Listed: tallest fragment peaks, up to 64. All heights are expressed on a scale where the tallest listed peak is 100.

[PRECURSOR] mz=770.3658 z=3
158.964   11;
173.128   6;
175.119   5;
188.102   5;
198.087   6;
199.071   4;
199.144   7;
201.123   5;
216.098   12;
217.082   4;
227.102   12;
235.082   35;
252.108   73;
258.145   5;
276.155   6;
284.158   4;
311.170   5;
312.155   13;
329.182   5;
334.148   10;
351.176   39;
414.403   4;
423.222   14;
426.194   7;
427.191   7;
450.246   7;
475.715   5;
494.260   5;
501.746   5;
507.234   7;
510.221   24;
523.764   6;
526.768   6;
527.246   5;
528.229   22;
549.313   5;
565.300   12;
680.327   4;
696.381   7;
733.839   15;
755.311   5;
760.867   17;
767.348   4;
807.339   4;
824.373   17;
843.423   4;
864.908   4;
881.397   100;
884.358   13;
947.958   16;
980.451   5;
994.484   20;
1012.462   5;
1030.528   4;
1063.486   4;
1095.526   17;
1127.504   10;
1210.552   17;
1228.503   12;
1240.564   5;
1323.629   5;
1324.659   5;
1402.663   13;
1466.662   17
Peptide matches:
- NHVVVFM(+15.99)PEIDKETM(+15.99)GGSMR 0.95
Chemical formula: C97H157N27O32S3
Explained intensity: 35%
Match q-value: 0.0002
Protein match: CTP synthase 1 (URA7, P28274)
Species: Saccharomyces cerevisiae
Precursor neutral mass: 2308.076 Da
Labelled peaks: 175.119 -> y1, 235.082 -> b2-NH3, 252.108 -> b2, 334.148 -> b3-NH3, 351.176 -> b3, 450.246 -> b4, 507.234 -> y5, 549.313 -> b5, 696.381 -> b6, 733.839 -> y13(2+), 755.311 -> y7, 843.423 -> b7, 884.358 -> y8, 1012.462 -> y9, 1063.486 -> y10-CH4SO, 1240.564 -> y11, 1402.663 -> y13-CH4SO, 1466.662 -> y13
Probably mixed in: QSLDTIGGSDAAFEK, 2+, precursor 769.87. Ions: 216.098 -> b2, 276.155 -> y2, 329.182 -> b3, 423.222 -> y3, 494.260 -> y4, 565.300 -> y5, 680.327 -> y6, 824.373 -> y8, 881.397 -> y9, 994.484 -> y10, 1095.526 -> y11, 1210.552 -> y12

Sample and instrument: The sample derives from Saccharomyces cerevisiae. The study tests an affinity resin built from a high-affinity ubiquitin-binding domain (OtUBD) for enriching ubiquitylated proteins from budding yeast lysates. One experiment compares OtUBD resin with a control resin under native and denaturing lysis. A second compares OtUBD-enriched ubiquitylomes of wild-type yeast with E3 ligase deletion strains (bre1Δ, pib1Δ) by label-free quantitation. Conditions of this sample: material: whole cell lysate, affinity pulldown eluate; medium: YPD; time: mid-exponential phase. Protease: trypsin. Mass spectrometer: Q Exactive.